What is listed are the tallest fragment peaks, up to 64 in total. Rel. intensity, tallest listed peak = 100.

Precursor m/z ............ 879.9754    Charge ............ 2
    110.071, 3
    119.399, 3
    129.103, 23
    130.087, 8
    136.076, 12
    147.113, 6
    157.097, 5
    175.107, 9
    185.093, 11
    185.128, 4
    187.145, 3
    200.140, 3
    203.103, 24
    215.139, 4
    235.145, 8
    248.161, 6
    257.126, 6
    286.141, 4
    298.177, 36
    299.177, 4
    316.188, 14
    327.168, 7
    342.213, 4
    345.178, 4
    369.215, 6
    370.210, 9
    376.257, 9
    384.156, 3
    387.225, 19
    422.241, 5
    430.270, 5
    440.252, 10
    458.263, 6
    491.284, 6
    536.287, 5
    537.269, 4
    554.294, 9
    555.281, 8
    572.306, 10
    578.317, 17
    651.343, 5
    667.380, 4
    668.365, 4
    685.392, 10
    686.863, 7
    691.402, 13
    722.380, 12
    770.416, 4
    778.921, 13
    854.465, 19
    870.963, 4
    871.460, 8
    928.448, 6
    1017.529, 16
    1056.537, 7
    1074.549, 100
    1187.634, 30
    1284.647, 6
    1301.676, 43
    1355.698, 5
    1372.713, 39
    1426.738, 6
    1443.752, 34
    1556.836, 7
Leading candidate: TTIAANIGYYLSDKTK
Probability: 99%
Mods: none
Elemental formula: C79H127N19O26
Calculated mass: 1757.9200 Da
Share of listed intensity explained: 93%
Protein match: Conserved hypothetical archaeal protein (MMP1721, Q6LWI8)
Protein positions: 15-30
Taxon: Methanococcus maripaludis
Stretches of unproven order: none
Peak annotations: 129.103 -> y1-H2O; 130.087 -> y1-NH3; 136.076 -> immonium Y; 147.113 -> y1; 175.107 -> a2; 185.093 -> b2-H2O; 185.128 -> IA internal; 187.145 -> TI-CO internal; 203.103 -> b2; 215.139 -> TI internal; 248.161 -> y2; 257.126 -> AAN internal; 298.177 -> b3-H2O; 316.188 -> b3; 327.168 -> DKT-H2O internal; 345.178 -> DKT internal; 369.215 -> b4-H2O; 370.210 -> IAAN internal; 376.257 -> y3; 384.156 -> GYY internal; 387.225 -> b4; 430.270 -> a5; 440.252 -> b5-H2O; 458.263 -> b5; 491.284 -> y4; 554.294 -> b6-H2O; 555.281 -> b6-NH3; 572.306 -> b6; 578.317 -> y5; 651.343 -> y11^2; 667.380 -> b7-H2O; 668.365 -> b7-NH3; 685.392 -> b7; 686.863 -> y12^2; 691.402 -> y6; 722.380 -> y13^2; 770.416 -> y14-NH3^2; 778.921 -> y14^2; 854.465 -> y7; 870.963 -> parent-H2O^2; 871.460 -> parent-NH3^2; 1017.529 -> y8; 1056.537 -> y9-H2O; 1074.549 -> y9; 1187.634 -> y10; 1284.647 -> y11-NH3; 1301.676 -> y11; 1355.698 -> y12-NH3; 1372.713 -> y12; 1426.738 -> y13-NH3; 1443.752 -> y13; 1556.836 -> y14

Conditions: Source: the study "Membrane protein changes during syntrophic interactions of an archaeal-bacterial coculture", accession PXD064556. The study covers Nitratidesulfovibrio vulgaris str. Hildenborough and Methanococcus maripaludis S2. Experimental condition: treatment: monoculture; material: whole cells; medium: CCMA medium, anaerobic, 37 °C; time: stationary phase. Cleaved with trypsin. The instrument in this experiment was Orbitrap Exploris 480; ions were fragmented by HCD.